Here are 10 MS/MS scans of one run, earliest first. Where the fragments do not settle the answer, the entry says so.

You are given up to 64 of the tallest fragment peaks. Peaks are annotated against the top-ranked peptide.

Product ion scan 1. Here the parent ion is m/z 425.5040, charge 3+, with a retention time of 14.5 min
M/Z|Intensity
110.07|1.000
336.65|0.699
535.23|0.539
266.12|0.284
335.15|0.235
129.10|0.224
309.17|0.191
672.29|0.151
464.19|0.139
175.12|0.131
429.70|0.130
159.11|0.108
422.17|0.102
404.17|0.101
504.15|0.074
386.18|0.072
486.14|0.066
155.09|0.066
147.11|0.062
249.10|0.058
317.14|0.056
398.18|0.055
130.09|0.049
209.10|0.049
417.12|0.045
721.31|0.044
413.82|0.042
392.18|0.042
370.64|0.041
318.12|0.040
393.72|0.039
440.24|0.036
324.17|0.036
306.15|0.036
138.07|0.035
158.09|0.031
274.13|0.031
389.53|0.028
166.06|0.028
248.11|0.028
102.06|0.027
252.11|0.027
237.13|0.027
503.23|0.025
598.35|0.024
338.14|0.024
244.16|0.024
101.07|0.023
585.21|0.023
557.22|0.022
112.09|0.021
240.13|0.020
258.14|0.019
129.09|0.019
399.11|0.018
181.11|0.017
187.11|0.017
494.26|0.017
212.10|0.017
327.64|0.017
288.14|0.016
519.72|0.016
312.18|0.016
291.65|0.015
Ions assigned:
- 175.12: y1
- 335.15: y2
- 464.19: y3
- 535.23: y4
- 672.29: y5
- 336.65: y5++
- 386.18: y6++
- 429.70: y7++
- 266.12: b2
- 417.12: b3
- 504.15: b4
- 370.64: b6++
- 158.09: y1-NH3
- 317.14: y2-H2O
- 318.12: y2-NH3
- 327.64: y5-H2O++
- 248.11: b2-H2O
- 249.10: b2-NH3
- 399.11: b3-H2O
- 486.14: b4-H2O
- 585.21: b5-H2O
- 159.11: int(SV-CO)
- 181.11: int(HA-CO)
- 187.11: int(SV)
- 209.10: int(HA)
- 237.13: int(VH)
- 306.15: int(SVH-H2O)
- 324.17: int(SVH)
- 338.14: int(HAE)
- 101.07: imm. Q
- 102.06: imm. E
- 110.07: imm. H
- 112.09: imm. R-NH3
First choice: HQC(+47.98)SVHAEC(+57.02)R, probable, 90%
Modifications: trioxidation on C3 and carbamidomethylation on C9
Calculated monoisotopic mass: 1273.4928 Da
Error: -2.1 ppm
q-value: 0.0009
From protein: Nidogen-1 (Nid1, P10493)
Residues: 393-402
Protein's organism: Mus musculus

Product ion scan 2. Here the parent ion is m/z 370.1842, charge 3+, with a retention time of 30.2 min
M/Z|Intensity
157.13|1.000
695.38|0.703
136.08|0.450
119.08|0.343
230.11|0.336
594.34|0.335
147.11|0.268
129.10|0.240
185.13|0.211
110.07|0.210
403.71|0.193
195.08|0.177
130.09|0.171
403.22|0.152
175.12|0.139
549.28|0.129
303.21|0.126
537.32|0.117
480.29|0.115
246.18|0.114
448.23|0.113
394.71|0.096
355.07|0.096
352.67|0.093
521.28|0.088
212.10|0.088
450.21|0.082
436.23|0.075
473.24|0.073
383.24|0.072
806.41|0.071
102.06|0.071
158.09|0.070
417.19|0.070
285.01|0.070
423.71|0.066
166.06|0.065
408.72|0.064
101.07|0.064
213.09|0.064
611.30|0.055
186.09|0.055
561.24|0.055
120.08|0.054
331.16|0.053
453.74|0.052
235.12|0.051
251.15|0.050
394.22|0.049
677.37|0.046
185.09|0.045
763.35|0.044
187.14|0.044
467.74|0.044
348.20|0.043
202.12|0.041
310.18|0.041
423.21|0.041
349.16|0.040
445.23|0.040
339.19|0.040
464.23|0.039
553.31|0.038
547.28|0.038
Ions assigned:
- 175.12: y1
- 448.23: y3
- 549.28: y4
- 158.09: y1-NH3
- 187.14: a2
- 120.08: imm. F
First choice: ITN(-17.03)FTTSWR, outside chance, 30%; else LSSTSDIEEK, outside chance, 10%

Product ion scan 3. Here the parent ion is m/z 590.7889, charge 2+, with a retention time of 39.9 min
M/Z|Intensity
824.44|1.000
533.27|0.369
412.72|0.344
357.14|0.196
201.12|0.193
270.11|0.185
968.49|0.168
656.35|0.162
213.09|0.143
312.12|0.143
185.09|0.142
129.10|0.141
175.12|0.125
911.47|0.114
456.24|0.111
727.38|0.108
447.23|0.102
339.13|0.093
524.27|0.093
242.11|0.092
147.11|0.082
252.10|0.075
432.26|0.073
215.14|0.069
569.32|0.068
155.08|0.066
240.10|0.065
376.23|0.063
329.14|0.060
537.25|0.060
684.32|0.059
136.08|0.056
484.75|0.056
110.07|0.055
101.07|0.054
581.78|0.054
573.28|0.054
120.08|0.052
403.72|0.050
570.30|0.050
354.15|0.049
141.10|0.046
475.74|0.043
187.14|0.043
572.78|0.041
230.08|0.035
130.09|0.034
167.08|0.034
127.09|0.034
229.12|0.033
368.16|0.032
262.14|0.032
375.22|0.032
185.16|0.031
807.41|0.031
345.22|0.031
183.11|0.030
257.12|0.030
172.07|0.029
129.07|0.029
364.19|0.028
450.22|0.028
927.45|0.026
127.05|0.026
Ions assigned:
- 175.12: y1
- 345.22: y3
- 432.26: y4
- 656.35: y6
- 727.38: y7
- 364.19: y7++
- 824.44: y8
- 412.72: y8++
- 911.47: y9
- 456.24: y9++
- 968.49: y10
- 484.75: y10++
- 533.27: y11++
- 213.09: b2
- 270.11: b3
- 357.14: b4
- 807.41: y8-NH3
- 403.72: y8-H2O++
- 447.23: y9-H2O++
- 475.74: y10-H2O++
- 524.27: y11-H2O++
- 252.10: b3-H2O
- 339.13: b4-H2O
- 185.09: a2
- 242.11: a3
- 329.14: a4
- 581.78: p-H2O++
- 127.09: int(PG-CO)
- 155.08: int(PG)
- 110.07: imm. H
First choice: DPGSPASHSGLR, secure, 99%
Modifications: none
Calculated monoisotopic mass: 1179.5632 Da
Error: -0.0 ppm
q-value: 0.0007
From protein: Na(+)/H(+) exchange regulatory cofactor NHE-RF2 (Nherf2, Q9JHL1)
Residues: 180-191
Protein's organism: Mus musculus

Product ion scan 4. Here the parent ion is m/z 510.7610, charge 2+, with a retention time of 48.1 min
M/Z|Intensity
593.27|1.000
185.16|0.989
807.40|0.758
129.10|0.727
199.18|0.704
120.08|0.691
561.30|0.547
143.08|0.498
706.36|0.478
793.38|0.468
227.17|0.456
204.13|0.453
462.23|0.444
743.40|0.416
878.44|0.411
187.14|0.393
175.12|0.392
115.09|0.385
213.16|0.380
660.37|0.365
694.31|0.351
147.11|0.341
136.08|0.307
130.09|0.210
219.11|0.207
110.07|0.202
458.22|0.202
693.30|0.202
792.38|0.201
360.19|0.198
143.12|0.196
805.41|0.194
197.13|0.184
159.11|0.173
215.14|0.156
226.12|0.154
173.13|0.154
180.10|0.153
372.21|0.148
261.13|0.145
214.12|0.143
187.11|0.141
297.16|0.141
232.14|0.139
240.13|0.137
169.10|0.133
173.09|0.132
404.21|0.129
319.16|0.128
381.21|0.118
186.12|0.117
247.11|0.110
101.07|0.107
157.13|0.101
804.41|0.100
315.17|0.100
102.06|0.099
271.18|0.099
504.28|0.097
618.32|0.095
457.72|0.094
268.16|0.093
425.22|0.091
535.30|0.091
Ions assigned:
- 175.12: y1
- 462.23: y3
- 593.27: y4
- 706.36: y5
- 807.40: y6
- 404.21: y6++
- 878.44: y7
- 143.08: b2
- 214.12: b3
- 315.17: b4
- 297.16: b4-H2O
- 115.09: a2
- 186.12: a3
First choice: AAATLMTE(+57.02)R, favoured, 70%

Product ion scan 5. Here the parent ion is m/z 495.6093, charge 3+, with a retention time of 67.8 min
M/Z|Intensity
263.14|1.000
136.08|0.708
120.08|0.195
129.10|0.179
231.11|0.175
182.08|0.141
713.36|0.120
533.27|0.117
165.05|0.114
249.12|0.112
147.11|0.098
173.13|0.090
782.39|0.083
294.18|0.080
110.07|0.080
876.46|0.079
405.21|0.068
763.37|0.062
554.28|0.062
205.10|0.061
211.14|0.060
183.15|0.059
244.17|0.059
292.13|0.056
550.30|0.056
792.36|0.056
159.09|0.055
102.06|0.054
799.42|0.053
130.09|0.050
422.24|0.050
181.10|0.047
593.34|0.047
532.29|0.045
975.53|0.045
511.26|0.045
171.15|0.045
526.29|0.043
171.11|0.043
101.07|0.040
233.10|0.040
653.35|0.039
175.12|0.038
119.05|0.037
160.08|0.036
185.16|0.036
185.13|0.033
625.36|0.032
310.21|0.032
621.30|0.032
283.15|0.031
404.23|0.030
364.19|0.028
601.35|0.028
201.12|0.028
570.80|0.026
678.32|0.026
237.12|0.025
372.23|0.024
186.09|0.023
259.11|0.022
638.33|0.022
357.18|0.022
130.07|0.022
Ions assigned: nothing assigned
First choice: unassigned

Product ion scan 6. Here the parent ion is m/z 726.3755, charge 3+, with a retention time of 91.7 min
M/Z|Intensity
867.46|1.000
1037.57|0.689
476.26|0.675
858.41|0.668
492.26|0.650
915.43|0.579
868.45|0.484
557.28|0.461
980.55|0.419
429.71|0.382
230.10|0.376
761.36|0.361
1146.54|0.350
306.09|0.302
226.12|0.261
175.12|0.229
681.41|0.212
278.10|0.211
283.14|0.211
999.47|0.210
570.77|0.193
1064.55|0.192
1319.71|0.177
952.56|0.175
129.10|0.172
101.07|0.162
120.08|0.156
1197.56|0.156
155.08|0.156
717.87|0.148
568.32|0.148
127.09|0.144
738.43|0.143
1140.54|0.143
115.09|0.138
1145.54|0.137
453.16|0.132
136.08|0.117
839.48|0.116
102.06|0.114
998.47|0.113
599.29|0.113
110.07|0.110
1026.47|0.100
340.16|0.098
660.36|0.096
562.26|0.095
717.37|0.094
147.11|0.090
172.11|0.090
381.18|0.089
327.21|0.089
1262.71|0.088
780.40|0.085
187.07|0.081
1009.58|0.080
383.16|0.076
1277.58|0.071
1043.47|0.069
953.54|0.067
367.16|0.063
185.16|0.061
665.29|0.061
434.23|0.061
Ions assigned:
- 175.12: y1
- 476.26: y4
- 761.36: y7
- 381.18: y7++
- 858.41: y8
- 429.71: y8++
- 915.43: y9
- 1140.54: y11
- 570.77: y11++
- 1197.56: y12
- 599.29: y12++
- 327.21: b3
- 568.32: b6
- 681.41: b7
- 738.43: b8
- 867.46: b9
- 434.23: b9++
- 980.55: b10
- 1037.57: b11
- 1319.71: b14
- 660.36: b14++
- 1026.47: y10-NH3
- 562.26: y11-NH3++
- 952.56: a10
- 1009.58: a11
- 127.09: int(GP-CO)
- 155.08: int(GP)
- 187.07: int(GE)
- 226.12: int(PQ)
- 283.14: int(GPQ)
- 340.16: int(GPQG)
- 383.16: int(PP(+15.99)GD)
- 101.07: imm. Q
- 102.06: imm. E
- 120.08: imm. F
First choice: RGLP(+15.99)GALGEIGPQGPP(+15.99)GDPGFR, outside chance, 35%; else RGLP(+15.99)GALGEIGPQGPPGDP(+15.99)GFR, outside chance, 35%

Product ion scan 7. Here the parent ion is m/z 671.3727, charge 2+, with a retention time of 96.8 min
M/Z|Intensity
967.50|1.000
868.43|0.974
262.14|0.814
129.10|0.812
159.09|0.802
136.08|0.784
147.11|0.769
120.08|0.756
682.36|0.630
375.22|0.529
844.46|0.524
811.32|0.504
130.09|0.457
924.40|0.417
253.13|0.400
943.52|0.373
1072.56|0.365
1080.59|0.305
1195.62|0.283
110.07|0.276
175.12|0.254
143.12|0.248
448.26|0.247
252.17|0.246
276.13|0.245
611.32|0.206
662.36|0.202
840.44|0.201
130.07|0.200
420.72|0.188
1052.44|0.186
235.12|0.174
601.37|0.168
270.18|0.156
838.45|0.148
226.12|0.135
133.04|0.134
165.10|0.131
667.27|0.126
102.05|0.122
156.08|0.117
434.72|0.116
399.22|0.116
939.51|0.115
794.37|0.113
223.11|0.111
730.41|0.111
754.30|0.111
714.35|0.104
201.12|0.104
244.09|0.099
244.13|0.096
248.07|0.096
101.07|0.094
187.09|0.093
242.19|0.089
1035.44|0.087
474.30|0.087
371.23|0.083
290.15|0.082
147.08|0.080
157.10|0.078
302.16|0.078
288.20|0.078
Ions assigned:
- 175.12: y1
- 288.20: y2
- 601.37: y5
- 730.41: y6
- 844.46: y7
- 943.52: y8
- 1072.56: y9
- 270.18: b2
- 399.22: b3
- 252.17: b2-H2O
- 129.10: a1
- 242.19: a2
- 371.23: a3
- 662.36: p-H2O++
- 102.05: imm. E
First choice: K(+27.99)LEVNEAELLR, outside chance, 20%; else (+27.99)-KLEVNEAELLR, outside chance, 10%

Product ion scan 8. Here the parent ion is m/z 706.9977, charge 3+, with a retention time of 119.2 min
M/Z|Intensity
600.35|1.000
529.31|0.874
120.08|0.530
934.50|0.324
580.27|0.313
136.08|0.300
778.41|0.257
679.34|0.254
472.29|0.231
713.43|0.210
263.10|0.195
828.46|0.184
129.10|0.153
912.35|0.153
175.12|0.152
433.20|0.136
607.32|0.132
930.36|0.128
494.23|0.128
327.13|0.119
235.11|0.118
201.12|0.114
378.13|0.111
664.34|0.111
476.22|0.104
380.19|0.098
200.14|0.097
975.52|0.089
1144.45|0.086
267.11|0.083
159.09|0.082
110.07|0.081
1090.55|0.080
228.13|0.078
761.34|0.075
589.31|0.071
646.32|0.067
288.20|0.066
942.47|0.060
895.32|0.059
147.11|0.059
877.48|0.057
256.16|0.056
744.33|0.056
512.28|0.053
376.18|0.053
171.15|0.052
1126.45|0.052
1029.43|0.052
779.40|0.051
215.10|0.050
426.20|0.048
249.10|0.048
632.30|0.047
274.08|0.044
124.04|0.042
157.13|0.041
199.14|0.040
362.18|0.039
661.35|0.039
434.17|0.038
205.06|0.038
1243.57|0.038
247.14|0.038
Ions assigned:
- 175.12: y1
- 288.20: y2
- 472.29: y4
- 529.31: y5
- 600.35: y6
- 713.43: y7
- 828.46: y8
- 975.52: y9
- 1090.55: y10
- 267.11: b2
- 380.19: b3
- 494.23: b4
- 607.32: b5
- 664.34: b6
- 930.36: b8
- 1029.43: b9
- 1144.45: b10
- 228.13: y4-NH3++
- 512.28: y5-NH3
- 249.10: b2-H2O
- 362.18: b3-H2O
- 476.22: b4-H2O
- 589.31: b5-H2O
- 646.32: b6-H2O
- 912.35: b8-H2O
- 1126.45: b10-H2O
- 201.12: int(SI)
- 215.10: int(DV)
- 235.11: int(DF-CO)
- 263.10: int(DF)
- 376.18: int(FDI)
- 378.13: int(DFD)
- 110.07: imm. H
- 120.08: imm. F
First choice: EHINLGC(+47.98)DVDFDIAGPSIR, probable, 90%
Modifications: trioxidation on C7
Calculated monoisotopic mass: 2117.9688 Da
Error: +1.2 ppm
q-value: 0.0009
From protein: Non-selective voltage-gated ion channel VDAC1 (Vdac1, Q60932)
Residues: 134-152
Protein's organism: Mus musculus

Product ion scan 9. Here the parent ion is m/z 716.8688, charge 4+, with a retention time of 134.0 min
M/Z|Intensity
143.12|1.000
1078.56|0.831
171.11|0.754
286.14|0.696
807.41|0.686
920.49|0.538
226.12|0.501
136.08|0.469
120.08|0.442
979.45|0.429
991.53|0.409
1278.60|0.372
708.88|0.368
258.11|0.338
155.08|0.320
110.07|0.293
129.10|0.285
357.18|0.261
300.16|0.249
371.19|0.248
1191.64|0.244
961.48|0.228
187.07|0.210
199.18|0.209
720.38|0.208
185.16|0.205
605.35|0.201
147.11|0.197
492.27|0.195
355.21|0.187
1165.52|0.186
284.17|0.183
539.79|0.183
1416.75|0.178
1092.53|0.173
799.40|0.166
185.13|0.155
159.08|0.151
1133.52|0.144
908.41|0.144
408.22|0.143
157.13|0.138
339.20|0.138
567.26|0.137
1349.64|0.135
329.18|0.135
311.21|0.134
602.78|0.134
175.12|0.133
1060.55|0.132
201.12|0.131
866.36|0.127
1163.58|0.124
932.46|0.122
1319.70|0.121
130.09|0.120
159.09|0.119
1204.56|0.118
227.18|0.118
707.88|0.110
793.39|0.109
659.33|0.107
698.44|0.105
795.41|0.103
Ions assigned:
- 147.11: y1
- 284.17: y2
- 355.21: y3
- 492.27: y4
- 605.35: y5
- 720.38: y6
- 807.41: y7
- 920.49: y8
- 991.53: y9
- 1078.56: y10
- 539.79: y10++
- 1191.64: y11
- 1319.70: y13
- 1416.75: y14
- 708.88: y14++
- 171.11: b2
- 286.14: b3
- 357.18: b4
- 129.10: y1-H2O
- 130.09: y1-NH3
- 1060.55: y10-H2O
- 143.12: a2
- 329.18: a4
- 155.08: int(PG)
- 157.13: int(AL-CO)
- 159.08: int(SA)
- 185.13: int(AL)
- 187.07: int(AD)
- 201.12: int(LS)
- 226.12: int(PGA)
- 258.11: int(ADA)
- 300.16: int(DAL)
- 339.20: int(LPGA)
- 371.19: int(ADAL)
- 110.07: imm. H
First choice: VADALAS(+27.99)AAGHLDDLPGALSALSDLHAHK, favoured, 75%

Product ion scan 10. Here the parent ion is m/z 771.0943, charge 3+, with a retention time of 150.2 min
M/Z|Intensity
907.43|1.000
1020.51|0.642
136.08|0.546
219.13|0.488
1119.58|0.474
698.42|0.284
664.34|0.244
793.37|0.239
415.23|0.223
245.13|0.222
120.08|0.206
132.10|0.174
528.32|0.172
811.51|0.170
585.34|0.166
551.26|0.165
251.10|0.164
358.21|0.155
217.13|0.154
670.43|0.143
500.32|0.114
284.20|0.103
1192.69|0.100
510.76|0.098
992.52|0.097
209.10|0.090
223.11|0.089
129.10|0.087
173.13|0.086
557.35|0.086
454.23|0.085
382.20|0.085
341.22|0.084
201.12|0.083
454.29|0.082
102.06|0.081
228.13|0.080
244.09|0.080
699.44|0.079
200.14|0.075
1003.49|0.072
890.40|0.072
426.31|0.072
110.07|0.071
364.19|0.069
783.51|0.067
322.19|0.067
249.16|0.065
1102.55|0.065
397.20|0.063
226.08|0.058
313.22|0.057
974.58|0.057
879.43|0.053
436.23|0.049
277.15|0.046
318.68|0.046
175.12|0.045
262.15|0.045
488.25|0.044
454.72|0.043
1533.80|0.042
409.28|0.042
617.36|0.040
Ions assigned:
- 132.10: y1
- 219.13: y2
- 382.20: y3
- 1192.69: y11
- 209.10: b2
- 322.19: b3
- 436.23: b4
- 551.26: b5
- 664.34: b6
- 397.20: b7++
- 907.43: b8
- 1020.51: b9
- 510.76: b9++
- 1119.58: b10
- 1533.80: b14
- 201.12: y2-H2O
- 364.19: y3-H2O
- 890.40: b8-NH3
- 1003.49: b9-NH3
- 1102.55: b10-NH3
- 879.43: a8
- 992.52: a9
- 200.14: int(LN-CO)
- 217.13: int(PF-CO)
- 223.11: int(YS-CO)
- 226.08: int(EN-H2O)
- 228.13: int(LN)
- 244.09: int(EN)
- 245.13: int(PF)
- 249.16: int(LY-CO)
- 251.10: int(YS)
- 277.15: int(LY)
- 284.20: int(LGI)
- 341.22: int(LGIG)
- 358.21: int(PFL)
- 415.23: int(PFLG)
- 528.32: int(PFLGI)
- 102.06: imm. E
- 110.07: imm. H
- 120.08: imm. F
- 136.08: imm. Y
First choice: AHLNDLENIVPFLGIGLLYSL, secure, 99%
Modifications: none
Calculated monoisotopic mass: 2310.2624 Da
Error: -0.6 ppm
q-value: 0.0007
From protein: Microsomal glutathione S-transferase 1 (Mgst1, Q91VS7)
Residues: 75-95
Protein's organism: Mus musculus

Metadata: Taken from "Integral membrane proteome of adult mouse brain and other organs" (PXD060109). This one is from Mus musculus. The sample: genotype: wild type; material: lung; extract: integral membrane fraction (carbonate-extracted); time: adult. Digestion protease: trypsin.